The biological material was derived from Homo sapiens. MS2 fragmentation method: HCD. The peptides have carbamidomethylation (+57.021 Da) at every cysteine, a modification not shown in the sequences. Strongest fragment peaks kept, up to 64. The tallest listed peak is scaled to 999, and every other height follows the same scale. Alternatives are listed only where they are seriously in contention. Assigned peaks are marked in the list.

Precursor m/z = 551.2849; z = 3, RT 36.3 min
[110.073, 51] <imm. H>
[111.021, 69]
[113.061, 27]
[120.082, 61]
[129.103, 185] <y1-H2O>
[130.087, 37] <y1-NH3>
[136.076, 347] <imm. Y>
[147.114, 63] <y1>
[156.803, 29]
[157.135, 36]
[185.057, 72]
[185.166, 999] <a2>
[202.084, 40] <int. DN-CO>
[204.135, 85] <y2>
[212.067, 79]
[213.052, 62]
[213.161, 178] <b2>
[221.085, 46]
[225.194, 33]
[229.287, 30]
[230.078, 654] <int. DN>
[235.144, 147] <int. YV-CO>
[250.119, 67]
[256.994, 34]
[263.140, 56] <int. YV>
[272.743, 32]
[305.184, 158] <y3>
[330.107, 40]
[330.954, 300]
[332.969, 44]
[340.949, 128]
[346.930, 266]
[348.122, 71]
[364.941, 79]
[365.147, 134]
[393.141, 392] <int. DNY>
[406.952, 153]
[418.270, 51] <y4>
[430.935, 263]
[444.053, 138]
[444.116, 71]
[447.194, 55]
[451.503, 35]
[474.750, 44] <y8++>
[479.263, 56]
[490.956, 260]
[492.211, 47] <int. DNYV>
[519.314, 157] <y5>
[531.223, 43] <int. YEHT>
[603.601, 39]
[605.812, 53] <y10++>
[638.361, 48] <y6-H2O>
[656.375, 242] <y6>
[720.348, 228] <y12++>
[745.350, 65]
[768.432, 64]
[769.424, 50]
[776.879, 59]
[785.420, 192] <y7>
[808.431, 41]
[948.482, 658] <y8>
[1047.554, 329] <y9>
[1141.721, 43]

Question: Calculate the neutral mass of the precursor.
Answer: 1650.833 Da, from (m/z − 1.00728) × 3.

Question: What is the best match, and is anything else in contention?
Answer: VIDNYVYEHTLTGK
Confidence: 99%
Also possible: none in contention

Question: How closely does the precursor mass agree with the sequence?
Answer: Since the calculated m/z is 551.2824, the error works out to +4.6 ppm.

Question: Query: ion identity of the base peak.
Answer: For m/z 185.166, the assignment is a2: the first 2 residues (VI), charge 1+, minus CO.

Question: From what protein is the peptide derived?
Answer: Antizyme inhibitor 1 (AZIN1, O14977), residues 24 to 37.